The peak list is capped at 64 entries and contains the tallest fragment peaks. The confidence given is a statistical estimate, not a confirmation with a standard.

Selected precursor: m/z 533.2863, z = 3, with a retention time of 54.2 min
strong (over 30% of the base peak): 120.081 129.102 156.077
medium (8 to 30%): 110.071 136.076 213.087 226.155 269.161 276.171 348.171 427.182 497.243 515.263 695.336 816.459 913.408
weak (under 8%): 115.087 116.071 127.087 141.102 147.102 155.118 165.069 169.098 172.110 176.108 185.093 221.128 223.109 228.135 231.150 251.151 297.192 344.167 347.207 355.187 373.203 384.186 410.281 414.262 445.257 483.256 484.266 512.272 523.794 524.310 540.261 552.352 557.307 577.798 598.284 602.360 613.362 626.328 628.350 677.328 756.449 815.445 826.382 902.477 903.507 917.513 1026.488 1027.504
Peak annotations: 110.071 (immonium H), 120.081 (immonium F), 141.102 (AP-CO internal), 156.077 (y1), 169.098 (AP internal), 185.093 (PD-CO internal), 213.087 (PD internal), 226.155 (PK internal), 251.151 (y2-H2O), 269.161 (y2), 276.171 (b2), 297.192 (KAP internal), 347.207 (b3), 348.171 (y6++), 384.186 (y3), 427.182 (PDVD internal), 483.256 (y4), 484.266 (y13+++), 577.798 (y10++), 598.284 (y5), 626.328 (y11++), 677.328 (y6-H2O), 695.336 (y6), 826.382 (y7), 903.507 (b8), 913.408 (y8), 1026.488 (y9)
Proposed peptide: FKAPKISMPDVDLH
Match confidence: near certain
Calculated mass: 1596.8334 Da
Error: +2.3 ppm
Intensity explained: 51%
Cleavages seen: 13 of 13
Protein: Neuroblast differentiation-associated protein AHNAK (AHNAK, Q09666)
Taxon: Homo sapiens
Precursor neutral mass: 1596.837 Da
Residues the ladder does not order: none

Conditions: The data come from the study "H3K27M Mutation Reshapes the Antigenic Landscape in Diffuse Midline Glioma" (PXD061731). The biological source of the sample is Homo sapiens. Experimental condition: strain: BT245; material: cells; genotype: H3K27M knockout (mutant H3F3A allele disrupted); health: diffuse midline glioma, H3K27-altered; treatment: untreated; medium: tumour stem medium; extract: HLA class I immunoprecipitation (W6/32). Keep in mind that nobody digested this sample with a protease before measuring it. Recorded with HCD fragmentation (instrument: Orbitrap Exploris 480).